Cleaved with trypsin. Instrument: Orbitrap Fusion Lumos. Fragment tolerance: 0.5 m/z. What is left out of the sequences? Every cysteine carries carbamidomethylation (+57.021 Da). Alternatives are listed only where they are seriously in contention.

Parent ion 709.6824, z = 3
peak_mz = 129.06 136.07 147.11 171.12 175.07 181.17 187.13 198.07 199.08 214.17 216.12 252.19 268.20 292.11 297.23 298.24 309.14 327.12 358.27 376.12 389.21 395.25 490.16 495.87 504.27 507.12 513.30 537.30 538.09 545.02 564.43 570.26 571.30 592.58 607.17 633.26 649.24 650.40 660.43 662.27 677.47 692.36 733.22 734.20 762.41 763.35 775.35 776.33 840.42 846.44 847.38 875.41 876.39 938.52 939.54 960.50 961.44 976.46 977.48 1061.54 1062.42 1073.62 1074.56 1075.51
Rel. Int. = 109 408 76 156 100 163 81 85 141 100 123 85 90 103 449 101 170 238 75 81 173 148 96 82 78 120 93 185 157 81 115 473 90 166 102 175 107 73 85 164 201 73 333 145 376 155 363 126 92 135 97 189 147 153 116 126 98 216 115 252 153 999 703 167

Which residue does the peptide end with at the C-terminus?
Arginine, i.e. R.

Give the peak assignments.
175.07 y1, 376.12 y3, 513.30 y4, 570.26 y5, 733.22 y6, 846.44 y7, 960.50 y8, 1061.54 y9, 214.17 b2, 662.27 b6, 775.35 b7, 938.52 b8, 297.23 b3-H3PO4, 840.42 b8-H3PO4, 592.58 b11-H3PO4^2, 129.06 a1, 198.07 b3^2 or b4-H3PO4^2, 136.07 Imm-Y, 571.30 y5 M+1, 734.20 y6 M+1, 776.33 b7 M+1, 939.54 b8 M+1, 961.44 y8 M+1, 1062.42 y9 M+1

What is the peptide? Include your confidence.
#1 RGT[+79.9663]PLGIYQTNLYGHNSR | 0.99

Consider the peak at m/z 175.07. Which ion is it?
Identity of m/z 175.07: y1 - the last residue (R), charge 1+.

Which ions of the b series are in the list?
b2, b6, b7 and b8.

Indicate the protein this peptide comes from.
Heat shock transcription factor (HSF1, P10961), residues 95 to 112.

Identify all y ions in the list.
y1, y3, y4, y5, y6, y7, y8 and y9.